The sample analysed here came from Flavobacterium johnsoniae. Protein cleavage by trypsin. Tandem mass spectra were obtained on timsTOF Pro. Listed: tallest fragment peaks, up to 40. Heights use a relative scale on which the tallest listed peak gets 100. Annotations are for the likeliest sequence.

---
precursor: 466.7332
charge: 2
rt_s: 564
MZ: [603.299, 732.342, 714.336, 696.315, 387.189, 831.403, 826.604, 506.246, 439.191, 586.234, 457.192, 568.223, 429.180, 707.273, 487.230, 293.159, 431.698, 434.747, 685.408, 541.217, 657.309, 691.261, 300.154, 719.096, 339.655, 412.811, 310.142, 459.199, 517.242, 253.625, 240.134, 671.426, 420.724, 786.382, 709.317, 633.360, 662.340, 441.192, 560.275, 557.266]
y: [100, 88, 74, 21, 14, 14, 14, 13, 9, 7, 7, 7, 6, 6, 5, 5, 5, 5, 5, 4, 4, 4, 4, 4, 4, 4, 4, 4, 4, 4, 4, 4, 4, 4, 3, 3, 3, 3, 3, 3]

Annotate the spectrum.
506.246 y4+, 253.625 y4++, 603.299 y5+, 732.342 y6+, 831.403 y7+, 657.309 b6+, 387.189 y3-H2O+, 714.336 y6-H2O+, 457.192 int(EPTE)

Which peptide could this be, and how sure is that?
TVEPTEEK [99%]

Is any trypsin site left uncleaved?
No missed sites.